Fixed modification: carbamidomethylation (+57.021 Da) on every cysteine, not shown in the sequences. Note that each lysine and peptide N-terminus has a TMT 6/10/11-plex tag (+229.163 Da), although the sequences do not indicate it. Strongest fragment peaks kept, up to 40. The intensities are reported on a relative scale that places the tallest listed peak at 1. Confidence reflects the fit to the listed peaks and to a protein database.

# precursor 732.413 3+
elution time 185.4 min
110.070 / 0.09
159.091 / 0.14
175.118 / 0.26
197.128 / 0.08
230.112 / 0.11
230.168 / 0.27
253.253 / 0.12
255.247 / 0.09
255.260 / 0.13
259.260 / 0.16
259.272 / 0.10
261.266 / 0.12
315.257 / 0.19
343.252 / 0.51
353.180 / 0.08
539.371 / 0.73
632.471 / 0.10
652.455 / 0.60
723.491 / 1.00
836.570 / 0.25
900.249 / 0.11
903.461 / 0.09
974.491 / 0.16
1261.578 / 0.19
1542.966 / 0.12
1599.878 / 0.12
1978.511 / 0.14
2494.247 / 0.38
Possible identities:
1. IPVIALVGNDAAWTQIER, probability 90%
Mods: only the fixed ones
Monoisotopic mass: 2194.2313 Da
Matched intensity: 68%
Bonds covered: 8 of 17
Protein: 2-hydroxyacyl-CoA lyase 2 (MGAL_10B059971, A0A8B6GU83)
Taxon: Mytilus galloprovincialis
Residues the ladder does not order: P2-V3, V7-D10, A12-E17
Peaks accounted for:
imm. W	159.091
y1	175.118
int(PV)	197.128
int(TQ)	230.112
intact tag	230.168
a1	315.257
b1	343.252
b3	539.371
b4	652.455
b5	723.491
b6	836.570
y7	903.461
y8	974.491

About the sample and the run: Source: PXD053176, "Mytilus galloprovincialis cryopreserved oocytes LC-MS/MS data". Sample origin: Mytilus galloprovincialis. Recorded for this sample: material: oocytes; multiplexed conditions: seawater control, DMSO 1.5 M, ethylene glycol 1.5 M, each cryoprotectant with flash freezing or monitored slow freezing; fraction: 7. The protein sample was treated with trypsin for digestion. The spectra were recorded on LTQ Orbitrap Elite.